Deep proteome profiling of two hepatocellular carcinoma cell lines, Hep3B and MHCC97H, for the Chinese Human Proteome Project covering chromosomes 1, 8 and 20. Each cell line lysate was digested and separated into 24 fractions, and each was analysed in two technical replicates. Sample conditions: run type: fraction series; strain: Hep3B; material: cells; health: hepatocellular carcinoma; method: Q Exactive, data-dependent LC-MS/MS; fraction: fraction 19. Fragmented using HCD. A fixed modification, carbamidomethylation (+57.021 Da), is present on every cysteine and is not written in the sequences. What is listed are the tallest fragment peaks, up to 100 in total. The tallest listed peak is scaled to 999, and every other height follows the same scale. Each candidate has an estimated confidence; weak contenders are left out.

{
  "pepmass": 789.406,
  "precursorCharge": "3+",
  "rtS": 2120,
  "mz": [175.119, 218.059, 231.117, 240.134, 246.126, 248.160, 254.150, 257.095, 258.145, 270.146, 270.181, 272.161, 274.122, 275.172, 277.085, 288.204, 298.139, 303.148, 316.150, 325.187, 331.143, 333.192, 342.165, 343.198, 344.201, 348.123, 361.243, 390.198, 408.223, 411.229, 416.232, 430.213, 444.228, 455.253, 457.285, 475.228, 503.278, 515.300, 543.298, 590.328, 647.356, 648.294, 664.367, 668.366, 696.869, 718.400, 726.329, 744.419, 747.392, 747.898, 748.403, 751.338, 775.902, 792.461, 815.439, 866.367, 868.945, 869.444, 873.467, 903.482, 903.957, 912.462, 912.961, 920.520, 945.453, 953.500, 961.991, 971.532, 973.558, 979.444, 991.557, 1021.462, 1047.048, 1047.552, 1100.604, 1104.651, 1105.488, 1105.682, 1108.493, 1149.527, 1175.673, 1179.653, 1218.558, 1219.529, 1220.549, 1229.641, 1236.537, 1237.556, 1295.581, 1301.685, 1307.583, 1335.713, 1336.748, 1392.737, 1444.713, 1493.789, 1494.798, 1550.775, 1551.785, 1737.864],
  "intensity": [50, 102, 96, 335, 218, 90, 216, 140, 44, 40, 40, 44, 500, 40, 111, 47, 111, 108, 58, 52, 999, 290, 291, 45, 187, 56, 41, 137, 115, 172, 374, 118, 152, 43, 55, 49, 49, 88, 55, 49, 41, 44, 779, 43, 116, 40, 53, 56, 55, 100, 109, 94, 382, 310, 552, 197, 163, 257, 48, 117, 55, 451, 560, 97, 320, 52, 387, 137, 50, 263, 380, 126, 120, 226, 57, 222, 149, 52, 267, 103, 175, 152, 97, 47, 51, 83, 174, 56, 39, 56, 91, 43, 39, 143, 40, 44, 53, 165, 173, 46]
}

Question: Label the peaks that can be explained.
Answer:
ion	m/z
y2 +TK	248.160
y3 +Y	411.229
y6 +PGV	664.367
y7 +K	792.461
y8 +Q	920.520
y9 +A	991.557
y10 +L	1104.651
y11 +A	1175.673
y12 +C	1335.713
y12^2	668.366
y13 +G	1392.737
y13^2	696.869
y14 +T	1493.789
y14^2	747.392
y15^2 +G	775.902
y16^2 +W	868.945
y17^2 +S	912.462
y18^2 +V	961.991
y20^2 +GI	1047.048
b2 +LC	274.122
b3 +G	331.143
b4 +I	444.228
b5 +V	543.298
y8-17	903.482
y9-18	973.558
y17-17^2	903.957
a2	246.126
a3	303.148
a4	416.232
a5	515.300
internal CG	218.059
internal PGV	254.150
internal GIV	270.181
internal CGIV	430.213
y14^2 isotope	747.898
y14^2 2nd isotope	748.403
y16^2 isotope	869.444
y17^2 isotope	912.961
y20^2 isotope	1047.552
y14 isotope	1494.798

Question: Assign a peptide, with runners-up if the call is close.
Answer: LCGIVSWGTGCALAQKPGVYTK [0.99]